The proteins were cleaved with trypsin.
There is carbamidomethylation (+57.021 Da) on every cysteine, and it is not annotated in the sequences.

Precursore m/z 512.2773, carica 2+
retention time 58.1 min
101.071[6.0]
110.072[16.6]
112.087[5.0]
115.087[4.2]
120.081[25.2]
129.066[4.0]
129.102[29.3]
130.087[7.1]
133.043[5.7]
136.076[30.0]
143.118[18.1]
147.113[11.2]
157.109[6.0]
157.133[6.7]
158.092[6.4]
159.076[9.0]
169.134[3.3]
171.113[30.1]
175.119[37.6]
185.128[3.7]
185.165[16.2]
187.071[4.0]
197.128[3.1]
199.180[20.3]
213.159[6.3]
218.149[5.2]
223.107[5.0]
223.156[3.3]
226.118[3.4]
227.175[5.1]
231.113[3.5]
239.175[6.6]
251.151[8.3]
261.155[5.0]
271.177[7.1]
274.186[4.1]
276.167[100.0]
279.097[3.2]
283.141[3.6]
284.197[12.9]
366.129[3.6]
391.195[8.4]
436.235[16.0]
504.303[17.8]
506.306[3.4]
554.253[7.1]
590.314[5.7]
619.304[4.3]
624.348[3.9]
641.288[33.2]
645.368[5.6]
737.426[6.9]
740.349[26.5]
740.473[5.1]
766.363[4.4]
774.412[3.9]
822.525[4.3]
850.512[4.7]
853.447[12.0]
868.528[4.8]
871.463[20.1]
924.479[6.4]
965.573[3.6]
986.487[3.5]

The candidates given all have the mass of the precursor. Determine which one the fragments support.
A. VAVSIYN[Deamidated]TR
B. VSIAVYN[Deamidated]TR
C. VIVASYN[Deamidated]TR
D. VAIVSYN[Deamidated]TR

D; VAIVSYN[Deamidated]TR.

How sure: 99%
Ions assigned:
- y2, 276.167
- y1, 175.119
- y5, 641.288
- b2, 171.113
- Y immonium, 136.076
- a2, 143.118
- int IV-CO, 185.165
- b3, 284.197
- y7, 853.447
- y3, 391.195
- y4, 554.253
- int AI-CO, 157.133
- y8, 924.479
- y1-NH3, 158.092
- int IV, 213.159
- y1-H2O, 157.109
- R-NH3 immonium, 112.087
- int AI, 185.128
- int SYN[Deamidated], 366.129
- int YN[Deamidated], 279.097